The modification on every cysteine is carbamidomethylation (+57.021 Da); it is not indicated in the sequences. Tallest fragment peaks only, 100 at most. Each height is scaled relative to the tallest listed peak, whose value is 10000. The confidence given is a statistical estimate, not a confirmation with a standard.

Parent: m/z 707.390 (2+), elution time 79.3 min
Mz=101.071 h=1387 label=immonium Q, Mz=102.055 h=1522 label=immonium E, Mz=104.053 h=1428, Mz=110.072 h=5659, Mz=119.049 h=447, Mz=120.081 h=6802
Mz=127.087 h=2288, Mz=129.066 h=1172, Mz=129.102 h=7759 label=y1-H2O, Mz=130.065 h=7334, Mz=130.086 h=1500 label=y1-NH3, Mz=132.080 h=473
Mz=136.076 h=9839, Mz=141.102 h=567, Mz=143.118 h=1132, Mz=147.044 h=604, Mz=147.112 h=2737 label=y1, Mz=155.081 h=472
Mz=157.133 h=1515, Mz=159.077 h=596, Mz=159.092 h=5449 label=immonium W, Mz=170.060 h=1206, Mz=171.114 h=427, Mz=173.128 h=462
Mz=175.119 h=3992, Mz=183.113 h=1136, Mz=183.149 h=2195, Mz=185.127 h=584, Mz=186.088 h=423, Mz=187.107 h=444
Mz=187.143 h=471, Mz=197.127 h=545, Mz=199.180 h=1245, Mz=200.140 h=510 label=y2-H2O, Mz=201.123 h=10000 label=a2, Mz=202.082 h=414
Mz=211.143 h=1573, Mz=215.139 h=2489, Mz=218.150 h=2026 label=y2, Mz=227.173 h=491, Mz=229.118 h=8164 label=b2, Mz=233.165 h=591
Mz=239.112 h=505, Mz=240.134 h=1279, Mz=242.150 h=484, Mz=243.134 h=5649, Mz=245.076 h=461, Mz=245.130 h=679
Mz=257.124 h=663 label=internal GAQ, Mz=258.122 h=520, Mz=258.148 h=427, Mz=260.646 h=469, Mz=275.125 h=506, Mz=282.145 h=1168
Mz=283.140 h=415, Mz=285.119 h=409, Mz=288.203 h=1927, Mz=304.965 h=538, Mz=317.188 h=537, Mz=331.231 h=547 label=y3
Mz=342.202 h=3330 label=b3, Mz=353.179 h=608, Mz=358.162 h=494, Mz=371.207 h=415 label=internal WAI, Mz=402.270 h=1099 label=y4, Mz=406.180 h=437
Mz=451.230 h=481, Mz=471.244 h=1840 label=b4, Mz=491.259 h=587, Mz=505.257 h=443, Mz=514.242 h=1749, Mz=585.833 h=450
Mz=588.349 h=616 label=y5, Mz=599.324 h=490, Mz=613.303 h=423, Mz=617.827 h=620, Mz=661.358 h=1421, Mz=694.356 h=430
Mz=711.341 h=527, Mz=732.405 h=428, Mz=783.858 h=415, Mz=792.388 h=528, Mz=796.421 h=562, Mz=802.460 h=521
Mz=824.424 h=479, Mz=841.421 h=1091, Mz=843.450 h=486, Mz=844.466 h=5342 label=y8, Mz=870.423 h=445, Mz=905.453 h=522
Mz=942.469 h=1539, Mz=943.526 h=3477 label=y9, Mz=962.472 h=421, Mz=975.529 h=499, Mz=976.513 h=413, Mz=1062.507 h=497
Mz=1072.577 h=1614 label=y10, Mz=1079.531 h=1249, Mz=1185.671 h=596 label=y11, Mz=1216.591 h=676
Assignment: DILEVGAQWAIAK
Confidence: confident, 99%
Molecular formula: C65H104N16O19
Bonds covered: 9 of 12
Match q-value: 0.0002
Source protein: 26S proteasome non-ATPase regulatory subunit 8 (DPMN_094849, A0A9D4R311)
Protein's organism: Dreissena polymorpha
Order not fixed by the main ion series: D1-I2, G6-Q8

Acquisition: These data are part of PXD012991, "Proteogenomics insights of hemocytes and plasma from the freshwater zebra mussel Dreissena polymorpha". Organism: Dreissena polymorpha. The protein sample was treated with trypsin for digestion. The spectra were recorded on Q Exactive.